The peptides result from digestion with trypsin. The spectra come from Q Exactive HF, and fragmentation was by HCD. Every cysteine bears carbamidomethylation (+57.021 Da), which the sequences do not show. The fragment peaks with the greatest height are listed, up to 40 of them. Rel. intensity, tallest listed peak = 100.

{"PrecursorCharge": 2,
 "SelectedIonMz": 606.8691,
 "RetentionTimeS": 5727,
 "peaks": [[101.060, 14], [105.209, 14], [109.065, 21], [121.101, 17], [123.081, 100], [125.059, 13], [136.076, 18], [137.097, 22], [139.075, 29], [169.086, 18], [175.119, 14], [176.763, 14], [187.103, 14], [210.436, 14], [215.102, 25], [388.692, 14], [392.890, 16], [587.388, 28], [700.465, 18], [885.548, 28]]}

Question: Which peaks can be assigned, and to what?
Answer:
- 175.119: y1 +R
- 587.388: y5
- 700.465: y6 +I
- 885.548: y8 +GQ
- 215.102: b2 +VD

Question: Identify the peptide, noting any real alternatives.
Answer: VDIGQILISVR
Estimated confidence: firm

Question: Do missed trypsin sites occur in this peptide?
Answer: It has none.